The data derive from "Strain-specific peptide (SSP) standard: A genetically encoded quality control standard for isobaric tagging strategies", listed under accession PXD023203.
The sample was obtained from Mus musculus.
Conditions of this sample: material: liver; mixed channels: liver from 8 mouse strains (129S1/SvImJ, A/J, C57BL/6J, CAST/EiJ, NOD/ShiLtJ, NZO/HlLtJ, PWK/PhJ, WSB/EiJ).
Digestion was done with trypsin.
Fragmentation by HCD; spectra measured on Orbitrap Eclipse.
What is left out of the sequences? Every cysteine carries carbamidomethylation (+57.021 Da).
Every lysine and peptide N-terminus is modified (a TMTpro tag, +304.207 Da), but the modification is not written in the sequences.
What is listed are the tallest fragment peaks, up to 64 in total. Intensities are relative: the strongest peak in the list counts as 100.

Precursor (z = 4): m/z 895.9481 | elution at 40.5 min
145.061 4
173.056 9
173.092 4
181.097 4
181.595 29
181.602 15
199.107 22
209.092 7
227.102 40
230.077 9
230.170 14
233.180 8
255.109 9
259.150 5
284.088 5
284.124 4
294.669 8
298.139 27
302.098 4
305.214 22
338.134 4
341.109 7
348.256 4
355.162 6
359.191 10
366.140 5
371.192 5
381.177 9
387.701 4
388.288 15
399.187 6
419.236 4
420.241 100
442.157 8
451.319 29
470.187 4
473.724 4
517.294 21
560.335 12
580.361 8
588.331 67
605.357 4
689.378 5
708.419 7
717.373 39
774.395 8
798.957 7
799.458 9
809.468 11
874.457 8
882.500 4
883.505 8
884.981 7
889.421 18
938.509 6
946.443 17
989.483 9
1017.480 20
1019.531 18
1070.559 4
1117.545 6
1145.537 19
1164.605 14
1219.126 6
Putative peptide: DPAEGN(+0.98)GAQPEATPGDGDKPEETQEK
Conf.: very high
Monoisotopic mass: 3579.7634 Da; Intensity explained: 78%; Cleavages seen: 18 of 25; Protein match: Neutral alpha-glucosidase AB (Ganab, Q8BHN3); Neutral mass: 3579.763 Da; Order not fixed by the main ion series: P10-T13, P14-D16, G17-D18, P20-E21
Fragment matches:
145.061 4 internal-GN(+0.98)-CO
173.056 9 internal-GN(+0.98)
173.092 4 internal-AT
181.097 4 internal-TP-H2O
181.595 29 ?
181.602 15 ?
199.107 22 internal-TP
209.092 7 internal-PE-H2O
227.102 40 internal-PE
230.077 9 internal-GN(+0.98)G
230.170 14 ?
233.180 8 ?
255.109 9 ?
259.150 5 ?
284.088 5 internal-EGN(+0.98)-H2O
284.124 4 ?
294.669 8 ?
298.139 27 internal-PAE
302.098 4 internal-EGN(+0.98)
305.214 22 cleaved tag
338.134 4 ?
341.109 7 ?
348.256 4 ?
355.162 6 internal-QPE
359.191 10 ?
366.140 5 ?
371.192 5 ?
381.177 9 ?
387.701 4 ?
388.288 15 ?
399.187 6 internal-PEAT
419.236 4 ?
420.241 100 b1
442.157 8 internal-PGDGD
451.319 29 y1
470.187 4 internal-PAEGN(+0.98)
473.724 4 ?
517.294 21 b2
560.335 12 a3
580.361 8 y2
588.331 67 b3
605.357 4 internal-GDK
689.378 5 a4
708.419 7 y3
717.373 39 b4
774.395 8 b5
798.957 7 y8++
799.458 9 y8++ iso1
809.468 11 y4
874.457 8 internal-PGDGDK
882.500 4 ?
883.505 8 ?
884.981 7 y10++
889.421 18 b6
938.509 6 y5
946.443 17 b7
989.483 9 a8
1017.480 20 b8
1019.531 18 y13++
1070.559 4 ?
1117.545 6 a9
1145.537 19 b9
1164.605 14 y7
1219.126 6 ?